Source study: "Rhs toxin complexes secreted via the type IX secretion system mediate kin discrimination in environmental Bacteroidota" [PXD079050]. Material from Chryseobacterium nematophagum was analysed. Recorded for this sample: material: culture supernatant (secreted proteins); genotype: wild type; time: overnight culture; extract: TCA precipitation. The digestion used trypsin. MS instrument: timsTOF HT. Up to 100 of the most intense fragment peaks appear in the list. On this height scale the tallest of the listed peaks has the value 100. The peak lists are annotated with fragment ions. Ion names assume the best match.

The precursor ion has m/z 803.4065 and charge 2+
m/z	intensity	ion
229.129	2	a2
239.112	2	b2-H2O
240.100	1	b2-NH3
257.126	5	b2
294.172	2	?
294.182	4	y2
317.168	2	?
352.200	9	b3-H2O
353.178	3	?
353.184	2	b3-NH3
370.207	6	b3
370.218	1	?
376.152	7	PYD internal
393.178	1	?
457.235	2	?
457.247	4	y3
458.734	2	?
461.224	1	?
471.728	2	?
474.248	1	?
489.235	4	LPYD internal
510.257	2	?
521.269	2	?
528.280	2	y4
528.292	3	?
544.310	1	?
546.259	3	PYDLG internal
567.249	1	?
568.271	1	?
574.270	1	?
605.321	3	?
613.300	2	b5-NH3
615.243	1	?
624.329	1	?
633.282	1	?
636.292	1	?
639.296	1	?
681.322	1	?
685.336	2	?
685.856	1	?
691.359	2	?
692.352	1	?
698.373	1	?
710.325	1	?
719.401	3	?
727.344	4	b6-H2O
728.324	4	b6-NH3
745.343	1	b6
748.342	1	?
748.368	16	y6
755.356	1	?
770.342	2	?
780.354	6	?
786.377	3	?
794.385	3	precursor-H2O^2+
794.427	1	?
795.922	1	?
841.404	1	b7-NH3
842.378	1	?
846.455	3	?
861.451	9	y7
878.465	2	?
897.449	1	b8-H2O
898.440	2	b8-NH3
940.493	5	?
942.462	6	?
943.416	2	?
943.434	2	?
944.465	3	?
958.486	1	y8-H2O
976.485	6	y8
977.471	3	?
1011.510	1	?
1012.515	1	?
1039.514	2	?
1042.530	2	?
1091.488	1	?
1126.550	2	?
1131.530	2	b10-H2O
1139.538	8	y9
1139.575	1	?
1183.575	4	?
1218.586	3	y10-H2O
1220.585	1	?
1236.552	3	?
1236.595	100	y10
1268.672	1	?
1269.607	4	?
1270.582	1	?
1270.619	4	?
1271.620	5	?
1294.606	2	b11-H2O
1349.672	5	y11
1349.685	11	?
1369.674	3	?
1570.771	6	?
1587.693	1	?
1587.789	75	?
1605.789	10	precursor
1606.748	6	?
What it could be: {"QQLPYDLGYAYFK": "secure"}
Mods: none; Theoretical neutral mass: 1604.7875 Da; Precursor error: +6.8 ppm; Explained intensity: 49%; Backbone bonds with an ion: 9 of 12; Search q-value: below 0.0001; Protein match: Outer membrane protein assembly factor BamD (bamD, A0A3M7TGE9)